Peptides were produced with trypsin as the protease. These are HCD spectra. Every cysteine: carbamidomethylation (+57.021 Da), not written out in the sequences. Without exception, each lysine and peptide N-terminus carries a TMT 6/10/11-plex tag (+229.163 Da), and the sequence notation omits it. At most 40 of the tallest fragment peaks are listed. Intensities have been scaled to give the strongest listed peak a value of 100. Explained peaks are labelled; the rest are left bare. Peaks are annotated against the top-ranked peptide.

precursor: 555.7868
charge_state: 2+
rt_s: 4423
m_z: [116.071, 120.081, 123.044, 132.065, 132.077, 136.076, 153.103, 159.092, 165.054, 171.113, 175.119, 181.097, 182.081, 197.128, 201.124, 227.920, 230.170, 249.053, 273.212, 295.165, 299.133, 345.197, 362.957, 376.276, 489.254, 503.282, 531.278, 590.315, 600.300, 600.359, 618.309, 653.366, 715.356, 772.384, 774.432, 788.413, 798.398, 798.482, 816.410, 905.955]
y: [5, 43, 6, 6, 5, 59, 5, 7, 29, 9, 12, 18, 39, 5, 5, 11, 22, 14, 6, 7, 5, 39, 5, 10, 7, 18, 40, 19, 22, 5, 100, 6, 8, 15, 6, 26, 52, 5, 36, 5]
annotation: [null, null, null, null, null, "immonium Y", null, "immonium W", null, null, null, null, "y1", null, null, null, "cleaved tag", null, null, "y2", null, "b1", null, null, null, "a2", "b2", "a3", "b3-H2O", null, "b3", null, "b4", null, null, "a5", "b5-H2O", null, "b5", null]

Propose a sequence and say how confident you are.
DWSPTLY [almost certain, 99%]

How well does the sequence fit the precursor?
The expected m/z is 555.7871, making the error -0.5 ppm.

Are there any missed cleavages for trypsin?
Zero missed sites.